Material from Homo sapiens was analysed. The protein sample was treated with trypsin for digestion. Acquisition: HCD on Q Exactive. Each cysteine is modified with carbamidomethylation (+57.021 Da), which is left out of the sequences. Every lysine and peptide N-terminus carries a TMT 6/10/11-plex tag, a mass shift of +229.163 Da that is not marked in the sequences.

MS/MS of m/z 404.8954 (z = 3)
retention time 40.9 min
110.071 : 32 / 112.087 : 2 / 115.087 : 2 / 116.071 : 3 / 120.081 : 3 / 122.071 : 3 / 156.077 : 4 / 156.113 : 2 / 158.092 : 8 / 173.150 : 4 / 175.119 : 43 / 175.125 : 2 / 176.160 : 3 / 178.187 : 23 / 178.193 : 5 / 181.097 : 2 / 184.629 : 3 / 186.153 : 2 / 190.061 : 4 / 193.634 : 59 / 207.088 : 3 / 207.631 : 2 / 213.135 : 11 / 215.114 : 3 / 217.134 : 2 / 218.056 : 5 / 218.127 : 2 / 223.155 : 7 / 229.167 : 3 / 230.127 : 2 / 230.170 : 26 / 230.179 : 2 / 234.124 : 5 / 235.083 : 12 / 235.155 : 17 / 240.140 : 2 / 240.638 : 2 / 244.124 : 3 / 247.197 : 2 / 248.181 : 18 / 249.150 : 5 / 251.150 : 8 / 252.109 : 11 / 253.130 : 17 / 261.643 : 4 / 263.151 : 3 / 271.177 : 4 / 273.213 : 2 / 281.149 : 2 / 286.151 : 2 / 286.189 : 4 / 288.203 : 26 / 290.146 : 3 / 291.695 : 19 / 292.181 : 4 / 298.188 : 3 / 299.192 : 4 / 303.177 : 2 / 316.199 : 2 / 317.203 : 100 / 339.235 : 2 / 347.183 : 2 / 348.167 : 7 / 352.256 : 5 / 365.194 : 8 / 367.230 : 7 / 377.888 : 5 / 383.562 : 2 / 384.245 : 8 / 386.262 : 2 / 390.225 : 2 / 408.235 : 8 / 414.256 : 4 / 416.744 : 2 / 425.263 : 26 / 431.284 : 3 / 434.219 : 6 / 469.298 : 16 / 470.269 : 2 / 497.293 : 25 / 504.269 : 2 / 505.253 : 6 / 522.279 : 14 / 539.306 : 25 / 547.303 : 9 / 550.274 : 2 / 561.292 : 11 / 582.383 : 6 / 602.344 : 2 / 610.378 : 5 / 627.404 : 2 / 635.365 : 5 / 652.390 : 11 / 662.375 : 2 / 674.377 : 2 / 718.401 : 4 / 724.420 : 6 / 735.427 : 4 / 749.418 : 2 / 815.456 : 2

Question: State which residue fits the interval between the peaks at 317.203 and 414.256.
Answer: That is a gap of 97.053, so it matches proline (P) (residue mass 97.053).

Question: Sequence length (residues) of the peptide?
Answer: A total of 8 residues.

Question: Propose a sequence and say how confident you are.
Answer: SPM[Oxidation]LNHLR, probability 0.99

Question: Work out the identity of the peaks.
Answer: Imm-H at 110.071; Imm-R-NH3 at 112.087; y1-NH3 at 158.092; y1 at 175.119; y3++ at 213.135; HL-CO internal at 223.155; intact tag at 230.170; HL internal at 251.150; NH internal at 252.109; y4-NH3++ at 261.643; y2-NH3 at 271.177; y2 at 288.203; b1 at 317.203; LNH internal at 365.194; parent-CH4SO+++ at 383.562; a2 at 386.262; y3-NH3 at 408.235; b2 at 414.256; y3 at 425.263; b3-CH4SO at 497.293; y4-NH3 at 522.279; y4 at 539.306; b3 at 561.292; b4-CH4SO at 610.378; y5-NH3 at 635.365; y5 at 652.390; b4 at 674.377; b5-CH4SO at 724.420; y6-CH4SO at 735.427

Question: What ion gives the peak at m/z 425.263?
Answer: The ion at m/z 425.263 is y3, corresponding to the last 3 residues (HLR), charge 1+.

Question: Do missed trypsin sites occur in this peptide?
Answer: Missed sites: 0.

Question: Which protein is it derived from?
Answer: Collagen alpha-6(VI) chain (COL6A6, A6NMZ7), residues 88 to 95.

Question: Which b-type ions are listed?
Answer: b1, b2, b3 and b4.